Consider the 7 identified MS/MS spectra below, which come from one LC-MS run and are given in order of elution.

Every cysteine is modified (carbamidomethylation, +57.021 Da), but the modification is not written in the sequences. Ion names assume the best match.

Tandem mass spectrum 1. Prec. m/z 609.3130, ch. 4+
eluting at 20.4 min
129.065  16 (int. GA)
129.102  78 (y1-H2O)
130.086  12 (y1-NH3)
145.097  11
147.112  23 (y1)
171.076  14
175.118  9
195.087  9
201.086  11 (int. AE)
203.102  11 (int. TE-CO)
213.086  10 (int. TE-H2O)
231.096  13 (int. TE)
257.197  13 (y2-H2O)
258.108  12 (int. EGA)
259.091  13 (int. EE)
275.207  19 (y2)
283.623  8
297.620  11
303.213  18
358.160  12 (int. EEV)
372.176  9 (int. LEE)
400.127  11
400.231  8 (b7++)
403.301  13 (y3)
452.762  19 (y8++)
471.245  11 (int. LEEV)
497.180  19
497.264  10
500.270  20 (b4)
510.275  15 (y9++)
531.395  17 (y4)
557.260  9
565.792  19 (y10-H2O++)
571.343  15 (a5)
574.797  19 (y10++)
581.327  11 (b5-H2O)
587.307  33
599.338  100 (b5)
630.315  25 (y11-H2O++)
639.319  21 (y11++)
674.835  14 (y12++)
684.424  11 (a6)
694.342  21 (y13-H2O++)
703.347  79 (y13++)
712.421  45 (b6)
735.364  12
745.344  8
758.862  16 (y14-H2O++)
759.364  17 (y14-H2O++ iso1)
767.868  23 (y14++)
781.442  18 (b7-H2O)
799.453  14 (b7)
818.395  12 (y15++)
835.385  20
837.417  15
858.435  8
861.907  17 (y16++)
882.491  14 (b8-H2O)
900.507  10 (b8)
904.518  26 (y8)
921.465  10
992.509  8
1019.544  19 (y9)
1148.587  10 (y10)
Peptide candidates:
1. KLEEVLSTEGAEEN(+0.98)GNSDKKKK: 99%
Order not shown by the fragments: K1-E4, G15-D18

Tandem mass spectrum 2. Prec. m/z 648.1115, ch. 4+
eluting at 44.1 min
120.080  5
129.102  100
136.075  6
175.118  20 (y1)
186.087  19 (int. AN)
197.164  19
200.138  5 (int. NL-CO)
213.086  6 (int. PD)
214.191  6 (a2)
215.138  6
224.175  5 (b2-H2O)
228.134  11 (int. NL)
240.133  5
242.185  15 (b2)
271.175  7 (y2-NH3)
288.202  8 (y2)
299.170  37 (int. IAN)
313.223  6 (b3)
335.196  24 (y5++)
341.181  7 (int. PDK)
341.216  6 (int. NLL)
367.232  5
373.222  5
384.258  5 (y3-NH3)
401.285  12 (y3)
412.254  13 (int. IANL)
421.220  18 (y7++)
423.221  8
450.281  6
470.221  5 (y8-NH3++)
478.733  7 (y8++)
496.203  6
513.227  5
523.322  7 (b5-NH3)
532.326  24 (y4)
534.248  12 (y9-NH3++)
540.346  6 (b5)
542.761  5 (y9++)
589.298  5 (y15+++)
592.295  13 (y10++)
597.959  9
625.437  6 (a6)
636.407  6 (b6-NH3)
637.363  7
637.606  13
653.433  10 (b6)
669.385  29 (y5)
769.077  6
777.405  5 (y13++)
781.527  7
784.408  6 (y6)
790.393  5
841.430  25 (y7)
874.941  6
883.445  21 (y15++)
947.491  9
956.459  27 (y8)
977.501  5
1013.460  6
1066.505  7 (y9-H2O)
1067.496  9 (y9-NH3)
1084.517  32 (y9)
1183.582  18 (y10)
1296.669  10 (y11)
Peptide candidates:
1. KIANLLK(+43.01)PDKEIVQDGDHMIIR: 95%
Order not shown by the fragments: K1-I2, N4-L5, P8-D9, K10-E11

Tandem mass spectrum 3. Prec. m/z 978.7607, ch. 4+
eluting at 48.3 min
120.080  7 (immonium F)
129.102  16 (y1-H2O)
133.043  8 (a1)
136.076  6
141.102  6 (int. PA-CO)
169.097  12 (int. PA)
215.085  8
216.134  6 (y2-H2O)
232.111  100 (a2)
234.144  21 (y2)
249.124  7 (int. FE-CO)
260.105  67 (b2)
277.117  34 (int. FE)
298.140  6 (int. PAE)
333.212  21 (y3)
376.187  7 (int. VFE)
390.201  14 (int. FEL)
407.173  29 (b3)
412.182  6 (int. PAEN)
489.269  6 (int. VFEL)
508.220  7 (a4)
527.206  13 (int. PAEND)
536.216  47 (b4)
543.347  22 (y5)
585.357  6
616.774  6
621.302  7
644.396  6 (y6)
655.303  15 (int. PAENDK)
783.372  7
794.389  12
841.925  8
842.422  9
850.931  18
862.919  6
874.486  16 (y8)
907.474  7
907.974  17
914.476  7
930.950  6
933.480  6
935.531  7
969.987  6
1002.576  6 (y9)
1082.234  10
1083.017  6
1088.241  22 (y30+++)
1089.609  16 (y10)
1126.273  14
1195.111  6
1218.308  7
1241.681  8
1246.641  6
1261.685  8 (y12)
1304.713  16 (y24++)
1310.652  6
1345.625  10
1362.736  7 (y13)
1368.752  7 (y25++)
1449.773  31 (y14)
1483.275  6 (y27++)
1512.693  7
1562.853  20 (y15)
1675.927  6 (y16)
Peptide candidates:
1. CVFELPAENDKPHDVEINKIISTTASKTETPIVSK with an M+1 precursor: 85%
Order not shown by the fragments: C1-V2, P6-E8, N9-D10, P12-K19, T24-A25, T28-E29, P31-I32, S34-K35

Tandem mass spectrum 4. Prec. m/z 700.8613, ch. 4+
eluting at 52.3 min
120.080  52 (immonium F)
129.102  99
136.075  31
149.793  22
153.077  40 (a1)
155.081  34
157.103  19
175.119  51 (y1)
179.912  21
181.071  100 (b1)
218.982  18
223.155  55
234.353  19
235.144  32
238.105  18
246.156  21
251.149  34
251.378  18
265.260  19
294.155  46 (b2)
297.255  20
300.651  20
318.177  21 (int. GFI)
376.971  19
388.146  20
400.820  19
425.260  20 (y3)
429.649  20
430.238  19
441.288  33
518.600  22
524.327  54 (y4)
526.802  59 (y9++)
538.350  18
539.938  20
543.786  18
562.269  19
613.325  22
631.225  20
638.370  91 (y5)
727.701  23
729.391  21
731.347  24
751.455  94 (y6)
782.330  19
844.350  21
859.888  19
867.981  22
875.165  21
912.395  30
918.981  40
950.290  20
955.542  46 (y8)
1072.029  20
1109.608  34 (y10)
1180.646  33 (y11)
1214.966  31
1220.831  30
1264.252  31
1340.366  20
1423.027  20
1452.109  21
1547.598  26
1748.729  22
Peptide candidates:
1. (+43.01)-HLPDNECIEKVEIAGPGFINVHLR: 90%
Order not shown by the fragments: P3-I13, G17-F18, H22-L23

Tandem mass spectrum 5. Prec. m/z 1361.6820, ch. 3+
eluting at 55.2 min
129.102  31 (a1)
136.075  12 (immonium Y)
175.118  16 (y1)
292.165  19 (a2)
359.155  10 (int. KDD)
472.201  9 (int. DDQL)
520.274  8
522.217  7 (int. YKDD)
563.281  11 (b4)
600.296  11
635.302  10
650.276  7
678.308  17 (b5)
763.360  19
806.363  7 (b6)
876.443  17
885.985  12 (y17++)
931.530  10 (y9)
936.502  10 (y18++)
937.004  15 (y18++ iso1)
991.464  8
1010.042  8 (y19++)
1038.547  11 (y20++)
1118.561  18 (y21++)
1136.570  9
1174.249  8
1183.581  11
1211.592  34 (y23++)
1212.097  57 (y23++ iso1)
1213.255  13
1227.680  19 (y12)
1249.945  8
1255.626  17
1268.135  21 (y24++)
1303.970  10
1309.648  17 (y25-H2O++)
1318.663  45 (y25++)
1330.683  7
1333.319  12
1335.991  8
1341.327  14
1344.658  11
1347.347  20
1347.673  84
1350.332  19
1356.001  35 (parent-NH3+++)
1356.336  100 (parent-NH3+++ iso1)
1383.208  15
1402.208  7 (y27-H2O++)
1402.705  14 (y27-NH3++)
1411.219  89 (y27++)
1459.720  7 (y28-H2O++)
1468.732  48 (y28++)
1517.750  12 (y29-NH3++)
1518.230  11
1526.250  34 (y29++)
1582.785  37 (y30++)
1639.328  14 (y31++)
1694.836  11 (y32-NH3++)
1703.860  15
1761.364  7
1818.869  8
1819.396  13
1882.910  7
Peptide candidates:
1. (+43.01)-LYKDDQLLDDGKTLGECGFTSQTARPQAPATVGLAFR: 99%
Order not shown by the fragments: L1-D4, G11-K12, G15-E16, S21-R25, P26-A28, P29-F36

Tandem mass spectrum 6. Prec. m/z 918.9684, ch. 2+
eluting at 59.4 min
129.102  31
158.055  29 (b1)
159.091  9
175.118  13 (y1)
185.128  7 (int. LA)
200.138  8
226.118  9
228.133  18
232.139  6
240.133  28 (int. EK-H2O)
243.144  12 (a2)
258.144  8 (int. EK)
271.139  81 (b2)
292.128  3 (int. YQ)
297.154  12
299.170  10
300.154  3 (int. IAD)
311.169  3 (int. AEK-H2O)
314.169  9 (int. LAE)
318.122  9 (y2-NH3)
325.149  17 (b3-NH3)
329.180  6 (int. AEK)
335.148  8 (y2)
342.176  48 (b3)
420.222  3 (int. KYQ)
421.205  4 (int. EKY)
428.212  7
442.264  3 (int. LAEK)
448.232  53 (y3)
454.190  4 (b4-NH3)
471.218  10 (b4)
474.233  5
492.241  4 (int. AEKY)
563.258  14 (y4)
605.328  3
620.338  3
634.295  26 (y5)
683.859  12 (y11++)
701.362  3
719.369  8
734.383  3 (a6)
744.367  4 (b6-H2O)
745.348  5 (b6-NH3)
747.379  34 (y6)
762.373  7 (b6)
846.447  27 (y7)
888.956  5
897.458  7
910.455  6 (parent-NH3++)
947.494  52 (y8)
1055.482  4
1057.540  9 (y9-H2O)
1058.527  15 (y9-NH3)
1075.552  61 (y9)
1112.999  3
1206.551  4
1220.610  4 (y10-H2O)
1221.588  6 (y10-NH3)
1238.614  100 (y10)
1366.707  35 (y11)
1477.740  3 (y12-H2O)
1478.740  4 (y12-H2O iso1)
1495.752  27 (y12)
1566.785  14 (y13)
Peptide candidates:
1. (+43.01)-NLAEKYQTVIADICR: 99%
Order not shown by the fragments: none

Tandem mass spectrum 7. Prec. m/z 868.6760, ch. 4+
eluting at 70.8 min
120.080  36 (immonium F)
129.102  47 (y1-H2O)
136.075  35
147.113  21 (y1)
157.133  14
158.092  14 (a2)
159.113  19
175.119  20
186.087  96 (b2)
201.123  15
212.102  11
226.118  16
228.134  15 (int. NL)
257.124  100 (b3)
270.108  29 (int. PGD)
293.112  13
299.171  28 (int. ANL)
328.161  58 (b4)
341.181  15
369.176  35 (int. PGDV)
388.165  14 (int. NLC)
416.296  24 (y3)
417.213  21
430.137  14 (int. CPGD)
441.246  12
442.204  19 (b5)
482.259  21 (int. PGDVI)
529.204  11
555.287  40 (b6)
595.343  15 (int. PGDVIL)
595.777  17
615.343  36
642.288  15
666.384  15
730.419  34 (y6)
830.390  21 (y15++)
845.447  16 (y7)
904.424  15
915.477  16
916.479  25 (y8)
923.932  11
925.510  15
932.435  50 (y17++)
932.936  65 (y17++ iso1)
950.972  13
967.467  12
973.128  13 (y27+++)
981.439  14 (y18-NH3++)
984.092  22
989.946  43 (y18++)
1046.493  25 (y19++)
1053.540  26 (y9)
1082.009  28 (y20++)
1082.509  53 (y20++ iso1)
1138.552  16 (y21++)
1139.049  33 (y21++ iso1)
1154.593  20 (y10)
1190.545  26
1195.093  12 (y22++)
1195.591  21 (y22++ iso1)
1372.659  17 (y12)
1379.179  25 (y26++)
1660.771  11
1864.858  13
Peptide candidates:
1. (+43.01)-AAAANLCPGDVILAIDGFGTESMTHADAQDRIK: 99%
Order not shown by the fragments: A1-A2, P8-V11, G17-F18, G19-E21, S22-M23, A28-D30, R31-I32

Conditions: Organism: Homo sapiens. Digestion: trypsin. Fragmentation: HCD.